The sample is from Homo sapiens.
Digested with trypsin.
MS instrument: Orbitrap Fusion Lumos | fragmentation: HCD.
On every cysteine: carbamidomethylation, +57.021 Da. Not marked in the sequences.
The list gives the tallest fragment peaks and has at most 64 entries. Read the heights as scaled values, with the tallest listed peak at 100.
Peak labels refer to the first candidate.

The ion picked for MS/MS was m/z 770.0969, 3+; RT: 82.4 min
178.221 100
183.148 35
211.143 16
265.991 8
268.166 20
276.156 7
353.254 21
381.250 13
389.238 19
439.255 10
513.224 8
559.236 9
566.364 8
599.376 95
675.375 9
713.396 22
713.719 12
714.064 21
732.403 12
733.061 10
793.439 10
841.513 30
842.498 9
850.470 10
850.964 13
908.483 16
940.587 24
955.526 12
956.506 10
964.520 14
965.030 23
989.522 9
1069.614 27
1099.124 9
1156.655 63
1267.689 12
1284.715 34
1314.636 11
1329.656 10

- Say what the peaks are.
  y2 +EK = 276.156, y3 +L = 389.238, y5 +PI = 599.376, y6 +K[+114.0429] = 841.513, y7 +V = 940.587, y8 +E = 1069.614, y9 +S = 1156.655, y10 +Q = 1284.715, y13(2+) +STL = 793.439, y14(2+) +N = 850.470, y16(2+) +LD = 964.520, y18(3+) +PI = 713.396, y19(3+) +G = 732.403, b3 +IGP = 268.166, b4 +I = 381.250, y10-NH3 = 1267.689, y16-H2O(2+) = 955.526, a4 = 353.254, internal-PI-CO = 183.148, internal-PI = 211.143, internal-PILD = 439.255, internal-K[+114.0429]PIL = 566.364, y14(2+) iso1 = 850.964, y16(2+) iso1 = 965.030

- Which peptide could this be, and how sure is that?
  1. IGPILDNSTLQSEVK[+114.0429]PILEK (0.99)